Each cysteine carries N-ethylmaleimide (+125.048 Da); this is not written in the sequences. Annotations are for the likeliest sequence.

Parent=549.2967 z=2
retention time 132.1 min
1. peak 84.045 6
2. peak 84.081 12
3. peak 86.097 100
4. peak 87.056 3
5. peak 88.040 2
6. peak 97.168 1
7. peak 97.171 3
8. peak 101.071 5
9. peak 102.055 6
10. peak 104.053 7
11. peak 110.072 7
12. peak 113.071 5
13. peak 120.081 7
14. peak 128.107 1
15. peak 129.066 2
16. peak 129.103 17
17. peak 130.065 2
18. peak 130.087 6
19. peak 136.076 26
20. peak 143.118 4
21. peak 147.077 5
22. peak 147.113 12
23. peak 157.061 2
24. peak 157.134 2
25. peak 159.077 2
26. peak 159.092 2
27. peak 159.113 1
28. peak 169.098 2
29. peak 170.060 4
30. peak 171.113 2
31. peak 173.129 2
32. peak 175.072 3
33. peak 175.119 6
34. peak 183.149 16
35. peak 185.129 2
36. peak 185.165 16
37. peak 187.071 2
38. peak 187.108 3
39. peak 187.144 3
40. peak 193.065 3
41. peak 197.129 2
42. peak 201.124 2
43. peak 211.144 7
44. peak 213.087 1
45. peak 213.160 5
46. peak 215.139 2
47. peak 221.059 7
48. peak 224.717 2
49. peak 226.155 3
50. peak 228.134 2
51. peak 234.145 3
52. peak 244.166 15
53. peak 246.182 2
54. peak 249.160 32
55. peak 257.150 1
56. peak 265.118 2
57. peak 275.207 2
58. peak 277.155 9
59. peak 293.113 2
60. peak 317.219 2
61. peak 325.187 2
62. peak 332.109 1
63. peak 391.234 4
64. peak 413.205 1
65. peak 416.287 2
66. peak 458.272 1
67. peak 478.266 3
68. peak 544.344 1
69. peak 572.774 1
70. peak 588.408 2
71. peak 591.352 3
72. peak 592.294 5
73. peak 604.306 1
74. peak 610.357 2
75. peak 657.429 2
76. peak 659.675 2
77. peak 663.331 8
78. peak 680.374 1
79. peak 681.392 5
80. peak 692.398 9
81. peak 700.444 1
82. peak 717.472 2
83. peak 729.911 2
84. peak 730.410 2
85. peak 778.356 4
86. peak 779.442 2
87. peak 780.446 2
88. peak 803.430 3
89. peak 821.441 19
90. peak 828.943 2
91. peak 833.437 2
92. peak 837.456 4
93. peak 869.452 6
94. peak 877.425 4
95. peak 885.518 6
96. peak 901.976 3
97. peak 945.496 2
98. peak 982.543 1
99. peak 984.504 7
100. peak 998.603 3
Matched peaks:
y1 147.113
y2 244.166
y3 391.234
y4 478.266
y5 591.352
y6 692.398
y7 821.441
y8 984.504
b2 277.155
y1-H2O 129.103
y1-NH3 130.087
y2-H2O 226.155
y7-H2O 803.430
a2 249.160
internal LS-CO 173.129
internal TL-CO 187.144
internal TL-H2O 197.129
internal LS 201.124
internal TL 215.139
internal YE-CO 265.118
internal YE 293.113
imm(E-H2O) 84.045
imm(K-NH3) 84.081
imm(L/I) 86.097
imm(E) 102.055
imm(F) 120.081
imm(Y) 136.076
Rank 1: LYETLSFPK, 99%
Molecular formula: C53H80N10O15
Monoisotopic mass: 1096.5805 Da
Precursor mass error: -1.5 ppm
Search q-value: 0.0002
Organism: Drosophila melanogaster
Measured neutral mass: 1096.579 Da
Residues whose order the peaks leave open: none

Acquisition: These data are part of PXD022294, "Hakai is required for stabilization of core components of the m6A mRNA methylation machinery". The origin of the sample is Drosophila melanogaster. Sample details: strain: S2R+; material: cells; genotype: control knockdown (lacZ dsRNA). Enzymatic digestion was performed using trypsin. The peptide ions were fragmented by HCD; the mass spectrometer was Q Exactive Plus.